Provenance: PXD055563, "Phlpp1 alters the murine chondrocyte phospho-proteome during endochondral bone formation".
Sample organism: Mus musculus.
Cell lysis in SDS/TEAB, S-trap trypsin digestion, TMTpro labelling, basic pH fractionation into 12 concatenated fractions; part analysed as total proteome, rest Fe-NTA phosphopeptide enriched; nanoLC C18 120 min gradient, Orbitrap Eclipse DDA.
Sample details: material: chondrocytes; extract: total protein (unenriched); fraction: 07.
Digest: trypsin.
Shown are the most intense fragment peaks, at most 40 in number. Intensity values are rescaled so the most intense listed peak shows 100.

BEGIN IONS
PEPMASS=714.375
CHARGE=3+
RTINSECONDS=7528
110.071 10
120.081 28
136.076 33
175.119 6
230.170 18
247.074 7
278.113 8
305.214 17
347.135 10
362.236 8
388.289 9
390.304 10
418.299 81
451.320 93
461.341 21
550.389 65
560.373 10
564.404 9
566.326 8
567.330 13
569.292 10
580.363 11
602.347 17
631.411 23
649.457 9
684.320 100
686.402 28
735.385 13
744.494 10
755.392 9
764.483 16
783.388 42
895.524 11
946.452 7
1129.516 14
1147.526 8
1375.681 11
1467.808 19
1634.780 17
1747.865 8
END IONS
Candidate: (+304.21)-IC(+47.98)DVYNSVMDVVK(+304.21)
Posterior probability: 90%
Not ruled out: -
PTMs: a TMTpro tag on the N-terminus, trioxidation on C2 and a TMTpro tag on K13; Calculated monoisotopic mass: 2140.1041 Da; Observed mass: 2140.103 Da; Stretches of unproven order: N6-S7
Fragment assignments:
| m/z | ion |
|---|---|
| 136.076 | Y immonium |
| 247.074 | internal MD |
| 278.113 | internal YN |
| 305.214 | tag ion |
| 390.304 | a(1) |
| 418.299 | b(1) |
| 451.320 | y(1) |
| 550.389 | y(2) |
| 569.292 | b(2) |
| 649.457 | y(3) |
| 684.320 | b(3) |
| 755.392 | a(4) |
| 764.483 | y(4) |
| 783.388 | b(4) |
| 895.524 | y(5) |
| 946.452 | b(5) |
| 1129.516 | b(7)-H2O |
| 1147.526 | b(7) |